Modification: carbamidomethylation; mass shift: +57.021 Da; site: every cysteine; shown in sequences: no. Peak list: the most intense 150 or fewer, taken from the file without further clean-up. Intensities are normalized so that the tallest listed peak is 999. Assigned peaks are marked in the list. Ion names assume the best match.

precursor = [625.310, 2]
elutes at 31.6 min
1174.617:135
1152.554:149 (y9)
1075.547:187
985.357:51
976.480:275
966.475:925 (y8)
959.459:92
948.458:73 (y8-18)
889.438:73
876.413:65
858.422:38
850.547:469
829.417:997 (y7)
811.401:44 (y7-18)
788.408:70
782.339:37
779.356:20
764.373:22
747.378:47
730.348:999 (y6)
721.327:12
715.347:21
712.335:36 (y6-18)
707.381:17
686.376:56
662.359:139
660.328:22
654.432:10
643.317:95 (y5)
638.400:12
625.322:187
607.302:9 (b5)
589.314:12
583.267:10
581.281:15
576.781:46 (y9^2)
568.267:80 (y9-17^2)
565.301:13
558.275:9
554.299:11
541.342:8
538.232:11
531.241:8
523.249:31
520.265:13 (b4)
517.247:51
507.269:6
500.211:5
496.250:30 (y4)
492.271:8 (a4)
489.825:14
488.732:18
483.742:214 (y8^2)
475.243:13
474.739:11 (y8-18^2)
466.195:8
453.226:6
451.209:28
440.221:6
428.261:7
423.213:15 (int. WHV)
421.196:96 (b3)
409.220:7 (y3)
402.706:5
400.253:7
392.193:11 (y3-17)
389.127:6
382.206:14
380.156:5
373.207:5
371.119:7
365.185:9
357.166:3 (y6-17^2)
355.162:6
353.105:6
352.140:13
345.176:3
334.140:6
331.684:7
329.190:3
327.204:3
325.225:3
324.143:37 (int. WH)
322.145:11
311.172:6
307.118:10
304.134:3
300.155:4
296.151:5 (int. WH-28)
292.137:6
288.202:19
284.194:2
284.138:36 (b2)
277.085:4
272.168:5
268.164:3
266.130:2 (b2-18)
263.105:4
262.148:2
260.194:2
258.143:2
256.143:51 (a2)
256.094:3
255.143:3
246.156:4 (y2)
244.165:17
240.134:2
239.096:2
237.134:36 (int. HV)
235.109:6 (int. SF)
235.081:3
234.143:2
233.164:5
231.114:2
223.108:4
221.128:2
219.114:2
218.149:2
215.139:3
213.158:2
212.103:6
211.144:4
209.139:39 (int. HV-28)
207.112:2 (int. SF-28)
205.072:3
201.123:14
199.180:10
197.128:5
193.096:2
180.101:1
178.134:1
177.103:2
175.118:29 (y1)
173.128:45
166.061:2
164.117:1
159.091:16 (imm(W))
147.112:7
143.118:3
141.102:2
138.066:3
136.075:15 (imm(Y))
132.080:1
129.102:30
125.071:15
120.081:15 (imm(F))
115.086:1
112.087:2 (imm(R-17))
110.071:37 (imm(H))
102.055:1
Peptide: PWHVSFSYAR - confident, 99%
Mods: none; Molecular formula: C60H80N16O14; Calculated mass: 1248.6040 Da; Neutral mass: 1248.605 Da; Residues the ladder does not order: none

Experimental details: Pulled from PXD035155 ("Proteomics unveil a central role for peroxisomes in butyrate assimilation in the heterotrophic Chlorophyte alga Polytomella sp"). The material is from Polytomella sp. SAG 198.80. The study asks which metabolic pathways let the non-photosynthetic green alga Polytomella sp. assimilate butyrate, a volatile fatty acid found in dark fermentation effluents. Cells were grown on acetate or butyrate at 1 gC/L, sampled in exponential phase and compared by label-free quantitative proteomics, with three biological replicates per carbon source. Sample conditions: strain: SAG 198.80; material: cells; medium: HBP medium with butyrate (1 gC/L); time: exponential growth phase. Proteins were digested with trypsin. The mass spectrometer was Q Exactive HF.